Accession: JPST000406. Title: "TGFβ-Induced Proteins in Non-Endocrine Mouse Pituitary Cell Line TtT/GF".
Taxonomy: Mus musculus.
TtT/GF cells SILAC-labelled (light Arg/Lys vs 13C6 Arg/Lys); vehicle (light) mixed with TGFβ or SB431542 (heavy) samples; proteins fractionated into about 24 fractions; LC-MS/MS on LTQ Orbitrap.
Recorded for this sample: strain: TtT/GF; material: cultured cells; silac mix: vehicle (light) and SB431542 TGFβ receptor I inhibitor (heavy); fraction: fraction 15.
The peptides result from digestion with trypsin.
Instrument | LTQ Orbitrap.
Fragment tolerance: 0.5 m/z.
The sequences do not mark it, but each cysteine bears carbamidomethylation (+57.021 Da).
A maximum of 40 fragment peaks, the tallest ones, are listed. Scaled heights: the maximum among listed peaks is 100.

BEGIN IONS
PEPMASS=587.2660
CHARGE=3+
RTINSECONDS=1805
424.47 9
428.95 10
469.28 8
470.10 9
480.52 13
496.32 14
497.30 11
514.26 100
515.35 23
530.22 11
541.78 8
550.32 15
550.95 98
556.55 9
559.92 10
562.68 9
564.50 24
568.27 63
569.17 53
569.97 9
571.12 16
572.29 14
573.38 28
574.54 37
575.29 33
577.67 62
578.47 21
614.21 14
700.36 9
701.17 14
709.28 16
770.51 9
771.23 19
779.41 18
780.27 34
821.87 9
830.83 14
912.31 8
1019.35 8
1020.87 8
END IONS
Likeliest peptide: VTAASGHCGAFSGSDSSR(+6)
Certainty: 90%
Alternative assignments: none found
Chemical formula: C63[13C]6H108N24O28S
Theoretical neutral mass: 1758.7687 Da
Precursor error: +4.2 ppm
Intensity explained: 14%
Cleavages seen: 7 of 17
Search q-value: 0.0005
Source protein: Constitutive coactivator of PPAR-gamma-like protein 1 (FAM120A, Q6A0A9)
Residues: 910-927
Observed mass: 1758.776 Da
Assignments: b6-H2O (469.28) | y4 (470.10) | b11^2 (530.22) | y6 (614.21) | y7 (701.17) | y14^2 (709.28) | y16^2 (780.27) | y17^2 (830.83) | b10 (912.31)